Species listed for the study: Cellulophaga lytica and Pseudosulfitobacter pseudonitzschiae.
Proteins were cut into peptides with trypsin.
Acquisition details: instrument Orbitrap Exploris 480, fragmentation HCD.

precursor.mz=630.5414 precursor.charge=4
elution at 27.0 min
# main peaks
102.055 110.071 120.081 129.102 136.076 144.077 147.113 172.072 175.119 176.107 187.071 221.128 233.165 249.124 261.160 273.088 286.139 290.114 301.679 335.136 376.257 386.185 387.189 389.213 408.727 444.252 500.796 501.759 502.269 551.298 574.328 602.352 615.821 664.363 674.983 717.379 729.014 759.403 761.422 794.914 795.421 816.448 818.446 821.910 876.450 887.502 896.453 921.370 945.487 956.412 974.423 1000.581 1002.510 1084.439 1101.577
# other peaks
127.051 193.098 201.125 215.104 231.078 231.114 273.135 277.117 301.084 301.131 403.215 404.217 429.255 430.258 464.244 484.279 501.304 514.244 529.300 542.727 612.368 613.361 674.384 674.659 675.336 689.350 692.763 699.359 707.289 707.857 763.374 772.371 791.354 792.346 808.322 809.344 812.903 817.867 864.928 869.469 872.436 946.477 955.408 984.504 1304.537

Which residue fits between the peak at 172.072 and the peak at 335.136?
A gap of 163.064 fits tyrosine (Y), residue mass 163.063.

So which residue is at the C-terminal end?
Lysine [K].

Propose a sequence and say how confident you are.
NGYYGDHAYTFEVGEVDPETKK
Match confidence: 0.99
Close rivals: none in contention

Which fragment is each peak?
E immonium = 102.055; H immonium = 110.071; F immonium = 120.081; y1-H2O = 129.102; Y immonium = 136.076; a2 = 144.077; y1 = 147.113; b2 = 172.072; int GE = 187.071; int VD = 215.104; int TF-CO = 221.128; int TF-H2O = 231.114; int TF = 249.124; int FE = 277.117; int EVG = 286.139; y5++ = 301.679; b3 = 335.136; y3 = 376.257; y7++ = 408.727; y8-H2O++ = 464.244; y9++ = 501.759; y10++ = 551.298; y5 = 602.352; y11++ = 615.821; y18+++ = 674.659; y12++ = 689.350; y6 = 717.379; y19+++ = 729.014; y14-NH3++ = 812.903; y7 = 816.448; y8 = 945.487; y9-H2O = 984.504; y9 = 1002.510; y10 = 1101.577

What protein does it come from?
Methionine aminopeptidase (map, F0RB53, Cellulophaga lytica), residues 100 to 121.